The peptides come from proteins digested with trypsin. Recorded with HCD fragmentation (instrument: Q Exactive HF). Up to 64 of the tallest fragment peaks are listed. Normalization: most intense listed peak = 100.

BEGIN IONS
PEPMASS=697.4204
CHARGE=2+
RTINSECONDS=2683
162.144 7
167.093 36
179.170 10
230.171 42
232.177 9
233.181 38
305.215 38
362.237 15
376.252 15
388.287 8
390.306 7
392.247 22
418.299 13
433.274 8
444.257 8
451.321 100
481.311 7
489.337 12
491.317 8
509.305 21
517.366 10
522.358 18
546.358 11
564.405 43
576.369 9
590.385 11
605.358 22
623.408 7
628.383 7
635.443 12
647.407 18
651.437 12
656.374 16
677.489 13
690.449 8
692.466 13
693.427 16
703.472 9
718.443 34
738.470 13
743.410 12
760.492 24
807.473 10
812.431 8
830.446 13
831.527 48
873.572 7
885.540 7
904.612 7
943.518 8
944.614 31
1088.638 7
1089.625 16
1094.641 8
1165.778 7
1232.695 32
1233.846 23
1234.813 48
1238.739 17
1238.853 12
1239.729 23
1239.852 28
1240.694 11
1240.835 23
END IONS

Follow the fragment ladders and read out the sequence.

With a charge of 2+, the precursor at m/z 697.4204 amounts to 1392.826 Da as a neutral molecule.

Stepping through the y ions from the C-terminus, beginning from water plus a proton (19.018):
y1 451.321: +432.303 = K(+304.21)
y2 564.405: +113.084 = L/I
y3 651.437: +87.032 = S
y4 738.470: +87.033 = S
y5 885.540: +147.070 = F
From the last y ion up to MH+: 508.29 = a gap consistent with F + G, after taking off the terminal +304.21

The b series goes from the N-terminus, and its starting value is a proton (1.007):
b1 362.237: +361.230 = G with the terminal +304.21
b2 509.305: +147.068 = F
b3 656.374: +147.069 = F
b4 743.410: +87.036 = S
b5 830.446: +87.036 = S
b6 943.518: +113.072 = L/I
The gap from the last b ion to the whole peptide (MH+, less water) is 432.30, which corresponds to K(+304.21)

Match: [TMTpro]-GFFSSLK[TMTpro], calculated mass 1392.826 Da. The masses do not tell L from I, so that choice is not read from the ladders.

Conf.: almost certain, 99%
Fragment annotation:
whole tag 305.215
b(1) 362.237
y(1) 451.321
a(2) 481.311
b(2) 509.305
y(2) 564.405
a(3) 628.383
y(3) 651.437
b(3) 656.374
y(4) 738.470
b(4) 743.410
b(5)-H2O 812.431
b(5) 830.446
y(5) 885.540
b(6) 943.518